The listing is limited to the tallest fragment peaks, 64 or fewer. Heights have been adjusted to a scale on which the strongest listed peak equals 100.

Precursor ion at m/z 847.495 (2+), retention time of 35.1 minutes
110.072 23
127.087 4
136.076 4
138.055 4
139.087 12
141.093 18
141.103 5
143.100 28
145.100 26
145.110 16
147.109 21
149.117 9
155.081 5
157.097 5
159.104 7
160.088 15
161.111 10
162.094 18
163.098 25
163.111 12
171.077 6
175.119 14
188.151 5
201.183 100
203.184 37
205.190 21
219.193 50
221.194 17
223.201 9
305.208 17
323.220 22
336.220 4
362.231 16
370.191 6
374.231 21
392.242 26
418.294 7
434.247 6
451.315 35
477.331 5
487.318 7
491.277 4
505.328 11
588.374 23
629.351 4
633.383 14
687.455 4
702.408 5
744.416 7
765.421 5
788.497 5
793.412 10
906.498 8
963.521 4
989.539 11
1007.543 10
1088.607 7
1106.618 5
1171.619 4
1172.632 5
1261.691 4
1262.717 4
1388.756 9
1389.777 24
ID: [iTRAQ8plex]-SIQC[Carbamidomethyl]LTVHK[iTRAQ8plex]
Posterior probability: 0.99
PTMs: an iTRAQ 8-plex tag on the N-terminus, carbamidomethylation on C4 and an iTRAQ 8-plex tag on K9
Theoretical neutral mass: 1692.9806 Da
Share of listed intensity explained: 26%
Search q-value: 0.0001
Protein: WD repeat-containing protein 1 (WDR1, O75083)
Species: Homo sapiens
Assigned peaks: 110.072: imm(H); 305.208: tag ion; 392.242: b1; 451.315: y1; 477.331: a2; 487.318: b2-H2O; 505.328: b2; 588.374: y2; 633.383: b3; 765.421: a4; 788.497: y4; 793.412: b4; 906.498: b5; 989.539: b6-H2O; 1007.543: b6; 1088.607: b7-H2O; 1106.618: b7; 1172.632: y7-NH3

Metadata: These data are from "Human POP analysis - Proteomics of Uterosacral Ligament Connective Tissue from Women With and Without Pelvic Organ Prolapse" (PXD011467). The sample material stems from Homo sapiens. Sample conditions: material: uterosacral ligament connective tissue. Digestion: trypsin. Recorded on Q Exactive.